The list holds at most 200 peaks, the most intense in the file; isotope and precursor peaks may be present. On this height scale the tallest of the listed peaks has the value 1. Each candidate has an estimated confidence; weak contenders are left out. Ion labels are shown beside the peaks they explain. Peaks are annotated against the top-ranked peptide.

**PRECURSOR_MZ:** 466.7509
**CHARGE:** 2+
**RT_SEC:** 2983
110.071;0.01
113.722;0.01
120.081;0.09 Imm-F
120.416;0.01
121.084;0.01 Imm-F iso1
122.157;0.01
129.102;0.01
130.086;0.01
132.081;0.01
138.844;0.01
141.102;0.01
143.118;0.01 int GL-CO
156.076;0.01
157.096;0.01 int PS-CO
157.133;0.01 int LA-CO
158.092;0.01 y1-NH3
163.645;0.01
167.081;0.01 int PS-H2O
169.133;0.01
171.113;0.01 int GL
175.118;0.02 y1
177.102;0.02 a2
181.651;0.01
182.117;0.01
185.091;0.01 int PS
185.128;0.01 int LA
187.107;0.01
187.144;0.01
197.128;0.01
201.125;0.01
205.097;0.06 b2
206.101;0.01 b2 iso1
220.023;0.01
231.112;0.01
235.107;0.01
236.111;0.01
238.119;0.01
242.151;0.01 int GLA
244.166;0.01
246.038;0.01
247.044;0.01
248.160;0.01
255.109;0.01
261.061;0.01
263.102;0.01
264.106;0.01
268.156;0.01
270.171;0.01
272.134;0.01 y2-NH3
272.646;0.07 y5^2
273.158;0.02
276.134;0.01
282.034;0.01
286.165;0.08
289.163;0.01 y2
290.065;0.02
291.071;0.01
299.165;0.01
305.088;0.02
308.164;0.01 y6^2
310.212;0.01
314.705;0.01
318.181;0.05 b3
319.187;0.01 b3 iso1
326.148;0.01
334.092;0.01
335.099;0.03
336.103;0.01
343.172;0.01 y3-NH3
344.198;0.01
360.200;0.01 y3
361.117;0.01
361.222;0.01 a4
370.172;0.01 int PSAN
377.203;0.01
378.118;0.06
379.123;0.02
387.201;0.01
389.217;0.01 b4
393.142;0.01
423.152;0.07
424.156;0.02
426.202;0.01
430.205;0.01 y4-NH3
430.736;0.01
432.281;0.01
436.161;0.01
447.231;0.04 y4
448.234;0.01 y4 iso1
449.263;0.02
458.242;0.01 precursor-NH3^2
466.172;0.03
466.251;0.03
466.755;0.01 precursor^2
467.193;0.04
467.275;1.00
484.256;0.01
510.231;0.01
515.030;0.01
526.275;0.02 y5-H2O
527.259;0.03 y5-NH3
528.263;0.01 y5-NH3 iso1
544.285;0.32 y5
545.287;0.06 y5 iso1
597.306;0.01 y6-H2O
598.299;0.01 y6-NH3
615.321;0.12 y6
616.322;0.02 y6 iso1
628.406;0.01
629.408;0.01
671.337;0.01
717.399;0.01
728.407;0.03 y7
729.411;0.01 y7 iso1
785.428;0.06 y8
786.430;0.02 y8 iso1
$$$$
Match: FGLAPSANR, 99%
Modifications: none; Molecular formula: C41H65N13O12; Calculated mass: 931.4876 Da; Error: -0.3 ppm; Matched intensity: 41%; Cleavages seen: 8 of 8; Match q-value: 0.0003; Precursor neutral mass: 931.487 Da

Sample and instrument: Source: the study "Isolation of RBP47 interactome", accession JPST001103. Organism of origin: Arabidopsis thaliana. Sample conditions: material: leaf; extract: anti-GFP immunoprecipitate, on-bead tryptic digest. Digestion protease: trypsin. MS instrument: LTQ Orbitrap.